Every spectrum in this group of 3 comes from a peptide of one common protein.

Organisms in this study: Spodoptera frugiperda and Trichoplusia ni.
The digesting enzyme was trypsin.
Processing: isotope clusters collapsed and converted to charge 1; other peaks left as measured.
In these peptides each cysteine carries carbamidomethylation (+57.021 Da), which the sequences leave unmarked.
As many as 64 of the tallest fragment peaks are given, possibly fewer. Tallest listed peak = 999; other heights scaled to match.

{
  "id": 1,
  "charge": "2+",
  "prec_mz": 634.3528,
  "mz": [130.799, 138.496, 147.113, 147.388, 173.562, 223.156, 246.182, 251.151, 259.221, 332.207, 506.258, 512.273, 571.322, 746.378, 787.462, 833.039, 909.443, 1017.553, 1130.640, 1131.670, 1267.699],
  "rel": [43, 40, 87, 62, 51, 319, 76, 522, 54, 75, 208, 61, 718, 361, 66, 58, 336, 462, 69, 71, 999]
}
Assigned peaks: 1267.699 = precursor | 251.151 = b2 | 1017.553 = y8 | 746.378 = b6 | 909.443 = b7 | 223.156 = a2 | 147.113 = y1 | 246.182 = y2 | 332.207 = b3-H2O | 1130.640 = y9
Top candidate: HLVMHQYIVK (prob. 99%)

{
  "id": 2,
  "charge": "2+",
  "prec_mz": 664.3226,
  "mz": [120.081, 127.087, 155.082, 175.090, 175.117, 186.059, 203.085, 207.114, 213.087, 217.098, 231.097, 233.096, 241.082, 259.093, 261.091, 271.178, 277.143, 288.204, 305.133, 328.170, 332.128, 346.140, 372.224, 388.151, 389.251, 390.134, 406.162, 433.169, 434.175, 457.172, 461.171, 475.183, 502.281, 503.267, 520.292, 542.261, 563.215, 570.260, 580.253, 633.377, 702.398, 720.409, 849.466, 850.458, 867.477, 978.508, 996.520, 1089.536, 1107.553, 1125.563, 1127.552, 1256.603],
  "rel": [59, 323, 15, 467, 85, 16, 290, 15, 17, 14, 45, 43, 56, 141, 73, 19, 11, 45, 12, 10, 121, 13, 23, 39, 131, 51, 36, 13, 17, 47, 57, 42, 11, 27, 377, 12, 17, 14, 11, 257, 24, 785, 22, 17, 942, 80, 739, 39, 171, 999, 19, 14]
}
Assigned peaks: 1125.563 = y9 | 867.477 = y7 | 720.409 = y6 | 996.520 = y8 | 175.090 = a2 | 520.292 = y4 | 203.085 = b2 | 633.377 = y5 | 1107.553 = y9-H2O | 259.093 = internal-EE | 389.251 = y3 | 332.128 = b3 | 175.117 = y1 | 978.508 = y8-H2O | 261.091 = internal-ME | 120.081 = Imm-F | 461.171 = b4 | 241.082 = internal-EE-H2O | 390.134 = internal-MEE | 231.097 = internal-EE-CO | 288.204 = y2 | 233.096 = internal-MT | 388.151 = internal-EEF-H2O | 406.162 = internal-EEF | 503.267 = y4-NH3 | 702.398 = y6-H2O | 372.224 = y3-NH3 | 849.466 = y7-H2O | 271.178 = y2-NH3 | 850.458 = y7-NH3 | 1256.603 = y10 | 502.281 = y4-H2O
Top candidate: AMEEFSIMTLR (prob. 99%)

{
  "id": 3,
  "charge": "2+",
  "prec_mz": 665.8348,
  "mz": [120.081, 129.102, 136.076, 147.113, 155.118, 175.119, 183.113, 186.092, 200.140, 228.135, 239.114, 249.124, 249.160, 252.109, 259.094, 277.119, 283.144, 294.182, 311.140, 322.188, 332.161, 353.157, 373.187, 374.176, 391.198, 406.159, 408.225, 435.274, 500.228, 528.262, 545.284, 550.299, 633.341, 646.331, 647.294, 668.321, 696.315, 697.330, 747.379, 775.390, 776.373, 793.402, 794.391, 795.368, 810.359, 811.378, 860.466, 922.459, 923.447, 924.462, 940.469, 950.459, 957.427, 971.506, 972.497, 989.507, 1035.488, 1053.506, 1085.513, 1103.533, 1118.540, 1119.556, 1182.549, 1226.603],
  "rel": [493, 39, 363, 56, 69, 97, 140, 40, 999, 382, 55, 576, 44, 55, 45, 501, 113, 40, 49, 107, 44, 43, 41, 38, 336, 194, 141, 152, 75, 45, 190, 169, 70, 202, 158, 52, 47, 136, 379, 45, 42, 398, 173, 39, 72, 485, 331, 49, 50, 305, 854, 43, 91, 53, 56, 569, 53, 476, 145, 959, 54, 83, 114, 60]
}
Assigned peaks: 200.140 = a2 | 1103.533 = y8 | 940.469 = y7 | 249.124 = internal-FT | 120.081 = Imm-F | 793.402 = y6 | 228.135 = b2 | 136.076 = Imm-Y | 391.198 = b3 | 646.331 = y5 | 545.284 = y4 | 1085.513 = y8-H2O | 408.225 = y3 | 283.144 = internal-YF-CO | 500.228 = internal-FTHN | 147.113 = y1 | 252.109 = internal-HN | 239.114 = internal-TH | 923.447 = b7 | 922.459 = y7-H2O | 311.140 = internal-YF | 528.262 = y4-NH3 | 775.390 = y6-H2O | 353.157 = internal-THN | 776.373 = y6-NH3 | 373.187 = b3-H2O | 294.182 = y2 | 129.102 = y1-H2O | 374.176 = b3-NH3
Top candidate: NLYFFTHNFK (prob. 99%)

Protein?
NFX1-type zinc finger-containing protein 1-like (LOC113498514, A0A7E5W1E6, Trichoplusia ni).